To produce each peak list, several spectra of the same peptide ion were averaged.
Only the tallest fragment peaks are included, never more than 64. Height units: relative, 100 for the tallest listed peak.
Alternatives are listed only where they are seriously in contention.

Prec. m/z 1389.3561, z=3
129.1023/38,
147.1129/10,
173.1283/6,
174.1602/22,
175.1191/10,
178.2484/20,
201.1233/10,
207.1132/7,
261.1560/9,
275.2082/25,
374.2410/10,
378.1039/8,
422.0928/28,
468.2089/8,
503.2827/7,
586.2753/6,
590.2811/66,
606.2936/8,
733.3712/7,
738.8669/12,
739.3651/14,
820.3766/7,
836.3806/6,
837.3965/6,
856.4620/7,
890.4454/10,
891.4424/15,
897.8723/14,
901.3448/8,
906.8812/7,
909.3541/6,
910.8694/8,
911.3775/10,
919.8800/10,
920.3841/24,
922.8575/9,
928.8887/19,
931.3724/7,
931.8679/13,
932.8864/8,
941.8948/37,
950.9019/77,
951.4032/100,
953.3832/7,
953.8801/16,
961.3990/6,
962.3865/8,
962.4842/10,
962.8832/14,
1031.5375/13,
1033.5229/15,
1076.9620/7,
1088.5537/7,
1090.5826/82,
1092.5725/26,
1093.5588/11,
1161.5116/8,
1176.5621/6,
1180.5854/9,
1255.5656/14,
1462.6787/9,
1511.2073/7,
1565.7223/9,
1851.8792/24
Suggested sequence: QVLNETRNQYEALVETNRREVEQWFATQTEELNK
Confidence: probable
Runners-up: none close
Modifications: none
Elemental formula: C179H281N53O62
Theoretical neutral mass: 4165.0465 Da
Bonds covered: 9 of 33
Protein: Keratin, type I cuticular Ha3-II (KRT33B, Q14525)
Position in protein: 223-256
Labelled peaks:
129.1023/38 y1-H2O,
147.1129/10 y1,
173.1283/6 unassigned,
174.1602/22 unassigned,
175.1191/10 unassigned,
178.2484/20 unassigned,
201.1233/10 unassigned,
207.1132/7 unassigned,
261.1560/9 y2,
275.2082/25 unassigned,
374.2410/10 y3,
378.1039/8 unassigned,
422.0928/28 unassigned,
468.2089/8 unassigned,
503.2827/7 y4,
586.2753/6 unassigned,
590.2811/66 unassigned,
606.2936/8 unassigned,
733.3712/7 y6,
738.8669/12 y12-H2O++,
739.3651/14 y12-H2O++ iso1,
820.3766/7 unassigned,
836.3806/6 unassigned,
837.3965/6 unassigned,
856.4620/7 unassigned,
890.4454/10 unassigned,
891.4424/15 unassigned,
897.8723/14 unassigned,
901.3448/8 unassigned,
906.8812/7 unassigned,
909.3541/6 unassigned,
910.8694/8 unassigned,
911.3775/10 unassigned,
919.8800/10 unassigned,
920.3841/24 unassigned,
922.8575/9 unassigned,
928.8887/19 unassigned,
931.3724/7 unassigned,
931.8679/13 unassigned,
932.8864/8 unassigned,
941.8948/37 unassigned,
950.9019/77 unassigned,
951.4032/100 unassigned,
953.3832/7 unassigned,
953.8801/16 unassigned,
961.3990/6 unassigned,
962.3865/8 unassigned,
962.4842/10 y8,
962.8832/14 unassigned,
1031.5375/13 unassigned,
1033.5229/15 y9,
1076.9620/7 unassigned,
1088.5537/7 unassigned,
1090.5826/82 unassigned,
1092.5725/26 unassigned,
1093.5588/11 unassigned,
1161.5116/8 unassigned,
1176.5621/6 unassigned,
1180.5854/9 y10,
1255.5656/14 unassigned,
1462.6787/9 unassigned,
1511.2073/7 unassigned,
1565.7223/9 unassigned,
1851.8792/24 y15

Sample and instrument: Source species: Homo sapiens. Fragmentation | HCD.